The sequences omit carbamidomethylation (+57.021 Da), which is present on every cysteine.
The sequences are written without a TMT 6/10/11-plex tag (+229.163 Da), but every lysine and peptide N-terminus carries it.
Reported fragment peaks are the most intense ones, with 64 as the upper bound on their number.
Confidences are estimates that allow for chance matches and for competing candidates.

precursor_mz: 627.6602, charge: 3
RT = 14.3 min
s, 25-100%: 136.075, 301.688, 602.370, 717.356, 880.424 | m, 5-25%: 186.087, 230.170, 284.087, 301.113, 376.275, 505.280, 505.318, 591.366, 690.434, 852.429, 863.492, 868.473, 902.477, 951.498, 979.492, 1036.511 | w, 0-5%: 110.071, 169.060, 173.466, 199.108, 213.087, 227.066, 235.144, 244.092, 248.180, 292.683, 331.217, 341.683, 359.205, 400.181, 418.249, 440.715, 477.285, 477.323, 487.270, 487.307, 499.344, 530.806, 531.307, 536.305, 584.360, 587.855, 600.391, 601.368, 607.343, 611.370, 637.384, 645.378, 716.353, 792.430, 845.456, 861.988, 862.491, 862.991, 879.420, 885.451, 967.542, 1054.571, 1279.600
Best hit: TSSPDYVGQDPEK (prob. 99%)
Molecular formula: C76[13C]8H131N17[15N]2O29
Calculated monoisotopic mass: 1879.9569 Da
Precursor error: +1.0 ppm
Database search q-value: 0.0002
Protein: fructose-2,6-bisphosphate 2-phosphatase (CTHT_0000660, G0RYV0)
Location: 150-162
Taxon: Chaetomium thermophilum
Residues whose order the peaks leave open: P4-D5
Peaks accounted for:
m/z 136.075: Y immonium
m/z 186.087: int(GQ)
m/z 213.087: int(PD)
m/z 230.170: whole tag
m/z 244.092: int(QD)
m/z 292.683: y3-18^2+
m/z 301.113: int(GQD)
m/z 301.688: y3^2+
m/z 331.217: b1
m/z 359.205: y4^2+
m/z 376.275: y1
m/z 400.181: int(VGQD)
m/z 418.249: b2
m/z 477.285: a3
m/z 487.270: b3-18
m/z 487.307: y2-18
m/z 505.280: b3
m/z 505.318: y2
m/z 584.360: y3-18
m/z 602.370: y3
m/z 717.356: b5
m/z 845.456: y5
m/z 852.429: a6
m/z 880.424: b6
m/z 885.451: y6-17
m/z 902.477: y6
m/z 951.498: a7
m/z 979.492: b7
m/z 1036.511: b8
m/z 1279.600: b10
Likely interfering peptide: GAPGVAADVSHVNTK, charge 3, m/z 627.69; its peaks: y2 477.323, y3 591.366, b5 611.370, y4 690.434, b8 868.473, b9 967.542, b10 1054.571

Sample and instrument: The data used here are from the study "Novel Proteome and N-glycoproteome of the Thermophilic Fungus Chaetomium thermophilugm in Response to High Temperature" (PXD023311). The biological source of the sample is Thermochaetoides thermophila. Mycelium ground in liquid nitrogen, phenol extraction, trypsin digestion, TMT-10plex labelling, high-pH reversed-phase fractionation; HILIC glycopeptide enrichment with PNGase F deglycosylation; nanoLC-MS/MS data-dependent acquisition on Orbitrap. Proteins were digested with trypsin. For these measurements the instrument was Q Exactive Plus and fragmentation was done by HCD.